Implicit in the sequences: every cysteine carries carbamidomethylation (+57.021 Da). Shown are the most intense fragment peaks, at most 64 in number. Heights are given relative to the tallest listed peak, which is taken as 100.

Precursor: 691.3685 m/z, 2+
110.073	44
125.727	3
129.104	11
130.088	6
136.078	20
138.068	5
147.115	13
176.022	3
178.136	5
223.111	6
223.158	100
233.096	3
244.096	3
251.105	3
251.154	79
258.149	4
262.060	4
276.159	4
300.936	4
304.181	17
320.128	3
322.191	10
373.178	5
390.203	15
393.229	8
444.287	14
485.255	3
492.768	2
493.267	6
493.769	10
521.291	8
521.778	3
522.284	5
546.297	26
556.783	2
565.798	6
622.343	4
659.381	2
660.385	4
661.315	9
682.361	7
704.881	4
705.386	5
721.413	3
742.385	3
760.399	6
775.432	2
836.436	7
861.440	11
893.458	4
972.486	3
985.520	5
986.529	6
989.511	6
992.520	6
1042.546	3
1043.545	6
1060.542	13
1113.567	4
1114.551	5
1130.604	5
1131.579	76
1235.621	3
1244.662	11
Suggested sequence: HIAAQTVDGVNEK - 0.99
Modifications: none | Chemical formula: C58H96N18O21 | Calculated monoisotopic mass: 1380.6997 Da | Error: +16.4 ppm | Intensity explained: 76% | Protein match: MDR family MFS transporter (RAK27_15305, A0AAW9K8A8) | Protein positions: 422-434 | Species: Carnobacterium maltaromaticum | Precursor neutral mass: 1380.722 Da | Residues whose order the peaks leave open: none
Peak assignments: [(110.073, "imm. H"), (129.104, "y1-18"), (130.088, "y1-17"), (147.115, "y1"), (223.158, "a2"), (244.096, "int. NE"), (251.154, "b2"), (258.149, "y2-18"), (276.159, "y2"), (304.181, "b3-18"), (322.191, "b3"), (373.178, "y3-17"), (390.203, "y3"), (393.229, "b4"), (521.291, "b5"), (546.297, "y5"), (622.343, "b6"), (682.361, "precursor-18^2"), (721.413, "b7"), (742.385, "y7-18"), (760.399, "y7"), (836.436, "b8"), (861.440, "y8"), (893.458, "b9"), (989.511, "y9"), (992.520, "b10"), (1060.542, "y10"), (1113.567, "y11-18"), (1114.551, "y11-17"), (1131.579, "y11"), (1235.621, "b12"), (1244.662, "y12")]

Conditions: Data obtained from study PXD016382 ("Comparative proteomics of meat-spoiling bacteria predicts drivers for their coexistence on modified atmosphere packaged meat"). Conditions of this sample: material: bacterial cells; medium: meat simulation medium; time: exponential growth phase. The protein sample was treated with trypsin for digestion. Spectra were recorded on Q Exactive HF-X using HCD fragmentation.